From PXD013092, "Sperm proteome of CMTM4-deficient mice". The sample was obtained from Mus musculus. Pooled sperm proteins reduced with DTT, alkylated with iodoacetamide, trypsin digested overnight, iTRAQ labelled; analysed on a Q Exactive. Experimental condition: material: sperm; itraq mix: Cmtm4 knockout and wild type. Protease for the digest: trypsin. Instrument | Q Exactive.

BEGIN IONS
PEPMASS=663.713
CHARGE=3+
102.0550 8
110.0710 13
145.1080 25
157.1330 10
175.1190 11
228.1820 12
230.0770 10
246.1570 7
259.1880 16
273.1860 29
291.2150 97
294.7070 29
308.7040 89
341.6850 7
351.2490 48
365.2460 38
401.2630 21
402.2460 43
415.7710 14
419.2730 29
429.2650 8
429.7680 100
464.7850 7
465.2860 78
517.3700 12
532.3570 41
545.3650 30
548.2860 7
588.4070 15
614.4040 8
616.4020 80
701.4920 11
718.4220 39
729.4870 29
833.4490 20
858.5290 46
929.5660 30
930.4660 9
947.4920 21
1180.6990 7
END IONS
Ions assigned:
* 291.22 = y1 +K[+144.1021]
* 419.27 = y2 +Q
* 532.36 = y3 +L
* 718.42 = y5 +GE
* 833.45 = y6 +D
* 947.49 = y7 +N
* 545.37 = b3 +[+144.1021]-K[+144.1021]GA
* 273.19 = b3^2
* 616.40 = b4 +A
* 308.70 = b4^2
* 729.49 = b5 +I
* 365.25 = b5^2
* 858.53 = b6 +E
* 429.77 = b6^2
* 929.57 = b7 +A
* 465.29 = b7^2
* 401.26 = y2-H2O
* 402.25 = y2-NH3
* 930.47 = y7-NH3
* 517.37 = a3
* 588.41 = a4
* 701.49 = a5
* 230.08 = ND internal
* 102.06 = Imm-E
* 145.11 = tag ion
What it could be:
* [+144.1021]-K[+144.1021]GAAIEALNDGELQK[+144.1021] (confidence 99%)
Chemical formula: C78[13C]9H149N22[15N]3O27
Monoisotopic mass: 1988.1268 Da
Matched intensity: 82%
Cleavages seen: 11 of 14
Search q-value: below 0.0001
Source protein: Hsc70-interacting protein (St13, Q99L47)
Taxon: Mus musculus
Precursor neutral mass: 1988.117 Da
Order not shown by the fragments: K1-A3, G11-E12